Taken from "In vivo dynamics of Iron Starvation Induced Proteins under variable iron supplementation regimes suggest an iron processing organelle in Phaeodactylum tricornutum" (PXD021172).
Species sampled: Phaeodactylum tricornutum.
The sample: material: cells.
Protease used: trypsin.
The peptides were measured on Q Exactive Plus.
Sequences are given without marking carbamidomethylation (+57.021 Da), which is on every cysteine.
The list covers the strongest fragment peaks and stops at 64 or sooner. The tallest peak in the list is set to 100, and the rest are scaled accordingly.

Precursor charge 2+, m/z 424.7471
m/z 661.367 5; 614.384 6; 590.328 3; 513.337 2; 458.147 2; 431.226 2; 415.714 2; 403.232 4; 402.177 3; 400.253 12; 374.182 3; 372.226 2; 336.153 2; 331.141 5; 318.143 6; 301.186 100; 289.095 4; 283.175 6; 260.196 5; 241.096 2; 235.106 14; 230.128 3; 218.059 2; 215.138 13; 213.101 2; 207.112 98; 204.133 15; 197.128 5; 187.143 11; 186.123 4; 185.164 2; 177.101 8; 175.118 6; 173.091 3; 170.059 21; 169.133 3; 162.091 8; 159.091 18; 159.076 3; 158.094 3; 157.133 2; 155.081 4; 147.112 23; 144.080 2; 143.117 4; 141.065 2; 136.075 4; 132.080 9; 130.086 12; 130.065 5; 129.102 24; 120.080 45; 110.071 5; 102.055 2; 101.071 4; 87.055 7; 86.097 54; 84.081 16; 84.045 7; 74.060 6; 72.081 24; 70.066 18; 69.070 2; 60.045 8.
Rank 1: SFTLVPGK
Estimated probability: 99%
Precursor mass error: -0.8 ppm | Share of listed intensity explained: 76% | Cleavages seen: 6 of 7 | Protein: Uncharacterized protein (PHATRDRAFT_46099, B7G024) | Neutral mass: 847.480 Da | Stretches of unproven order: S1-F2
Ions assigned:
m/z 60.045: a1
m/z 70.066: immonium P
m/z 72.081: immonium V
m/z 74.060: immonium T
m/z 84.081: immonium K-NH3
m/z 86.097: immonium L/I
m/z 120.080: immonium F
m/z 129.102: y1-H2O
m/z 130.086: y1-NH3
m/z 147.112: y1
m/z 155.081: int(PG)
m/z 169.133: int(VP-CO)
m/z 186.123: y2-H2O
m/z 187.143: int(TL-CO)
m/z 197.128: int(VP)
m/z 204.133: y2
m/z 207.112: a2
m/z 215.138: int(TL)
m/z 235.106: b2
m/z 283.175: y3-H2O
m/z 301.186: y3
m/z 318.143: b3-H2O
m/z 336.153: b3
m/z 372.226: y7-H2O 2+
m/z 400.253: y4
m/z 431.226: b4-H2O
m/z 513.337: y5
m/z 614.384: y6